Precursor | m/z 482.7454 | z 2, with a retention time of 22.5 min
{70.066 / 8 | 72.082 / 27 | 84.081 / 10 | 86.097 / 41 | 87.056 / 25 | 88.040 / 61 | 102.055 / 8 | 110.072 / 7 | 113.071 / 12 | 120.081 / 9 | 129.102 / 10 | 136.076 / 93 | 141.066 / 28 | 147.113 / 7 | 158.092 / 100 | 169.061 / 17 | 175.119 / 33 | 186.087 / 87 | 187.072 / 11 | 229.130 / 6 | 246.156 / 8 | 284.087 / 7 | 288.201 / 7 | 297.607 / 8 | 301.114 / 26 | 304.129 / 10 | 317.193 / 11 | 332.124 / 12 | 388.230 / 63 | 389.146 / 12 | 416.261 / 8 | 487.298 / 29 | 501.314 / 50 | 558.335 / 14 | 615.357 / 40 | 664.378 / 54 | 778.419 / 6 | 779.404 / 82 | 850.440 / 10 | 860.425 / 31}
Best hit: NADYIAAAR
Est. probability: 99%
Alternatives: none
Mods: none | Molecular formula: C41H65N13O14 | Calculated mass: 963.4774 Da | Explained intensity: 72% | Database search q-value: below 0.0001 | Protein match: Binding-protein-dependent transport systems inner membrane component (Pden_1250, A1B1G1) | Protein's organism: Paracoccus denitrificans
What each peak is: 86.097 [imm. L/I], 87.056 [a1], 88.040 [imm. D], 136.076 [imm. Y], 158.092 [a2], 169.061 [b2-NH3], 175.119 [y1], 186.087 [b2], 187.072 [AD internal], 229.130 [y2-NH3], 246.156 [y2], 284.087 [b3-NH3], 301.114 [b3], 317.193 [y3], 388.230 [y4], 501.314 [y5], 664.378 [y6], 779.404 [y7], 850.440 [y8]

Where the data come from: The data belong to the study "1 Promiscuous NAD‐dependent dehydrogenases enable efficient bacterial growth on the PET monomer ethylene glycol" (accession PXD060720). Species: Paracoccus denitrificans SD1. Sample conditions: material: cells. Peptides were generated by digestion with trypsin. Spectra from Orbitrap Exploris 480, fragmentation method HCD.